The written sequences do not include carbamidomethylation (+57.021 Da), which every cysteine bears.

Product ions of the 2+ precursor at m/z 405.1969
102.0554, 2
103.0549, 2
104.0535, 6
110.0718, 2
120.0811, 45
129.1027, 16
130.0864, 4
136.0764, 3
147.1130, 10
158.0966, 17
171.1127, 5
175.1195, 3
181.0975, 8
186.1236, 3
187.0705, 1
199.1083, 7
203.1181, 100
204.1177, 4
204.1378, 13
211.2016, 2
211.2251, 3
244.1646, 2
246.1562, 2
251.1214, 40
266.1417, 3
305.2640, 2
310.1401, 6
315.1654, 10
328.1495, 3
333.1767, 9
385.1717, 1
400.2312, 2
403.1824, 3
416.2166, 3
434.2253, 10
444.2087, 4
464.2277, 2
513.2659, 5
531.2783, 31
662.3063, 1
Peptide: FMPTEGK
ID confidence: secure
PTMs: none; Calculated monoisotopic mass: 808.3789 Da; Explained intensity: 61%; Backbone bonds with an ion: 5 of 6; Protein match: DUF47 domain-containing protein (H16_A2274, Q0K9F0); Protein positions: 5-11; Species: Cupriavidus necator; Observed mass: 808.379 Da
Peak annotations: 102.0554: imm E; 104.0535: imm M; 120.0811: imm F; 129.1027: y1-H2O; 130.0864: y1-NH3; 147.1130: y1; 171.1127: internal-PT-CO; 181.0975: internal-PT-H2O; 186.1236: y2-H2O; 187.0705: internal-EG; 199.1083: internal-PT; 204.1378: y2; 251.1214: a2; 266.1417: y5++; 310.1401: internal-PTE-H2O; 315.1654: y3-H2O; 328.1495: internal-PTE; 333.1767: y3; 385.1717: internal-PTEG; 416.2166: y4-H2O; 434.2253: y4; 513.2659: y5-H2O; 531.2783: y5

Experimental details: The material is from Cupriavidus necator H16. The sample: strain: Re2058/pCB113 (derived from H16); material: promoter pull-down eluate from crude protein extract; medium: mineral salts medium with canola oil and urea; treatment: promoter DNA pull-down. The proteins had been digested by trypsin. Run on Q Exactive HF. Fragment peaks have been charge-reduced to 1+ wherever their charge could be determined.